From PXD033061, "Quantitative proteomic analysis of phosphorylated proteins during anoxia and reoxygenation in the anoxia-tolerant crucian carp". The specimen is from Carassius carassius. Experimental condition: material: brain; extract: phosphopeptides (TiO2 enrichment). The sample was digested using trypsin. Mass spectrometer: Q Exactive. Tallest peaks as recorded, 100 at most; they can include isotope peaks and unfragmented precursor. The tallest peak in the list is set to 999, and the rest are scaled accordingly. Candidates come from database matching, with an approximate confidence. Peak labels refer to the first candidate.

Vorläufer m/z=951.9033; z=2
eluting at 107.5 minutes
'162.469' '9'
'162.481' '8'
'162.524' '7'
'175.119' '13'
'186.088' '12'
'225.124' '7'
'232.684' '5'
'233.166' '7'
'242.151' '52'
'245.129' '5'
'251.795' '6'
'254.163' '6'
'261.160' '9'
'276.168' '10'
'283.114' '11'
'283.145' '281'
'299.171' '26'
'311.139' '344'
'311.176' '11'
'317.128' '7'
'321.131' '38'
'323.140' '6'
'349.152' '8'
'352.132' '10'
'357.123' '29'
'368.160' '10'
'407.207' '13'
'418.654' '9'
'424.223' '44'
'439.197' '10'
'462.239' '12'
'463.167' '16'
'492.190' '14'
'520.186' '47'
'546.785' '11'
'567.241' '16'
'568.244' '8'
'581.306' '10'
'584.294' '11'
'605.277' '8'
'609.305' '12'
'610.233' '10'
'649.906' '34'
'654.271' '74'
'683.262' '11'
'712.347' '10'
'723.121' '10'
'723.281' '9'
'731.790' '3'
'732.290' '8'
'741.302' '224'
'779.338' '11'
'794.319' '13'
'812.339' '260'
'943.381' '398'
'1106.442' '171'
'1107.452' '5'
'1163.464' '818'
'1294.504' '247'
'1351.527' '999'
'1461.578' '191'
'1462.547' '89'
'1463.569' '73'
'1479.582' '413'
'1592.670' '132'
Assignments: 175.119 [y1], 186.088 [QG internal], 233.166 [FI-CO internal], 242.151 [IQ internal], 261.160 [FI internal], 276.168 [y2], 283.145 [a2], 299.171 [IQG internal], 311.139 [b2], 317.128 [QGM internal], 352.132 [MGY internal], 407.207 [y3], 424.223 [b3], 567.241 [y4], 568.244 [y4 isotope], 581.306 [a5], 609.305 [b5], 654.271 [y5], 731.790 [y13-NH3++], 741.302 [y6], 812.339 [y7], 943.381 [y8], 1106.442 [y9], 1107.452 [y9 isotope], 1163.464 [y10], 1294.504 [y11], 1351.527 [y12], 1461.578 [y13-H2O], 1462.547 [y13-NH3], 1479.582 [y13], 1592.670 [y14]
Interpretation: YFIQGMGYMASSC[Carbamidomethyl]MTR
Chance of being right: 0.99
Mods: carbamidomethylation on C13; Calculated monoisotopic mass: 1901.7933 Da; Mass error: -0.6 ppm; Explained intensity: 91%; Cleavages seen: 14 of 15; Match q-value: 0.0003; Measured neutral mass: 1901.792 Da